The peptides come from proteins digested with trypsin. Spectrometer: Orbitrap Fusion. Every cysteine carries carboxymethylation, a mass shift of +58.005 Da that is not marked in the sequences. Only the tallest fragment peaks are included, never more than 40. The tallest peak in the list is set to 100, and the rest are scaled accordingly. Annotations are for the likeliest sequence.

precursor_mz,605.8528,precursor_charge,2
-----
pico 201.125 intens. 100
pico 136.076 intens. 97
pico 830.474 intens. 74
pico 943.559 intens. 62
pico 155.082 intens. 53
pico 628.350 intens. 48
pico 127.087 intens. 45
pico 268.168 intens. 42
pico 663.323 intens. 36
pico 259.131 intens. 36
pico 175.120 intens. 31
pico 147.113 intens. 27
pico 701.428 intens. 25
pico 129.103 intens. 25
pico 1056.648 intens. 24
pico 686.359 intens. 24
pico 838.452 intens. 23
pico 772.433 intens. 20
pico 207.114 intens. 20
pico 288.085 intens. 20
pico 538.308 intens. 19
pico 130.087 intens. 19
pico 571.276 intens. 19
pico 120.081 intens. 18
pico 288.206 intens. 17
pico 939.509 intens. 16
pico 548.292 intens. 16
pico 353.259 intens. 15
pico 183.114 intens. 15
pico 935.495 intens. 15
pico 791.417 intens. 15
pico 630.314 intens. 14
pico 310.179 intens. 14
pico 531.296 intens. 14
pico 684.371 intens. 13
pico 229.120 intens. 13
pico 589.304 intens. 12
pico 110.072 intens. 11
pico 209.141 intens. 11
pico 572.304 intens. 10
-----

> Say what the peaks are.
| m/z | ion |
|---|---|
| 830.474 | y7 |
| 943.559 | y8 |
| 155.082 | b2 |
| 127.087 | a2 |
| 268.168 | b3 |
| 147.113 | y1 |
| 701.428 | y6 |
| 129.103 | y1-H2O |
| 1056.648 | y9 |
| 838.452 | b8 |
| 130.087 | y1-NH3 |

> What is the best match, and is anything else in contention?
GPLLEEQALIK - high

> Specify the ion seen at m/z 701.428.
The signal at m/z 701.428 corresponds to y6, namely the last 6 residues (EQALIK), charge 1+.

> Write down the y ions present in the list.
y1, y6, y7, y8 and y9.

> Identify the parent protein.
Family with sequence similarity 98 member B (A0A4X1UNC7), residues 27 to 37; number of other genes with the same peptide: 11.

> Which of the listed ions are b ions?
b2, b3 and b8.